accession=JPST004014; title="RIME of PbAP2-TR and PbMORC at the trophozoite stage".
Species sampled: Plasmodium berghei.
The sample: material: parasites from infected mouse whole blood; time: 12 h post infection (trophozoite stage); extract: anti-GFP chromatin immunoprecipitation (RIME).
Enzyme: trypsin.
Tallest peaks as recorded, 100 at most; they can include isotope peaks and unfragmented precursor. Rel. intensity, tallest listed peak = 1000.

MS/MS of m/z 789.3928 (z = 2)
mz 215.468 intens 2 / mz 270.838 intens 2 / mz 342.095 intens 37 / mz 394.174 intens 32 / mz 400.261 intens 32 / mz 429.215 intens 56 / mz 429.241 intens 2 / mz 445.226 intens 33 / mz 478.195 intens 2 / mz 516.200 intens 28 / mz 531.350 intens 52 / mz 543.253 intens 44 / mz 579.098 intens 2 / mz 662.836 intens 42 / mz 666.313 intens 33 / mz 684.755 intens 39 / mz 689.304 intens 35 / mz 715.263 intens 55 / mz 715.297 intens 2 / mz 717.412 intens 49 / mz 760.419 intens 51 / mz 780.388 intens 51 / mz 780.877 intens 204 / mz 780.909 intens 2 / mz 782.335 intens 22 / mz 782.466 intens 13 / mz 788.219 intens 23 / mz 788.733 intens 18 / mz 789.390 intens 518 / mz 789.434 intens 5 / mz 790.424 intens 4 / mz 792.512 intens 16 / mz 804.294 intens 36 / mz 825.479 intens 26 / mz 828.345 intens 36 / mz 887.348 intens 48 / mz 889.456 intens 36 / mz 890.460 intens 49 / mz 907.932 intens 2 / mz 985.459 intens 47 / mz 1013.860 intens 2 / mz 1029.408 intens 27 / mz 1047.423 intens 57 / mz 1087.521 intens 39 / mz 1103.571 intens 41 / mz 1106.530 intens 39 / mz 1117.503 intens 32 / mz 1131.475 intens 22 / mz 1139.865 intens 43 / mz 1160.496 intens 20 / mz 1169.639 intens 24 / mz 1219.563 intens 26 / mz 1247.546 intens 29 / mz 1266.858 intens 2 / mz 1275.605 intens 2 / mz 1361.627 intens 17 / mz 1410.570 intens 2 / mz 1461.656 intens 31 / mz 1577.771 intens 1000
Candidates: {"KTENSEENDLSLAK": "very likely, 90%"}
Modifications: none
Chemical formula: C64H108N18O28
Mass error: +8.2 ppm
Share of listed intensity explained: 22%
Cleavages seen: 6 of 13
Source protein: Uncharacterized protein (PBK173_000308500, A0A113S4Y7)
Taxon: Plasmodium berghei
Residues the ladder does not order: K1-E3, N4-E6, N8-D9, L12-K14
Marked peaks:
400.26 y4-H2O
445.23 y8 2+
531.35 y5
666.31 y12-NH3 2+
689.30 b6
760.42 y7
780.39 parent-H2O 2+
780.88 parent-NH3 2+
889.46 y8
1029.41 b9-H2O
1047.42 b9
1087.52 y10-H2O
1160.50 b10
1219.56 y11
1247.55 b11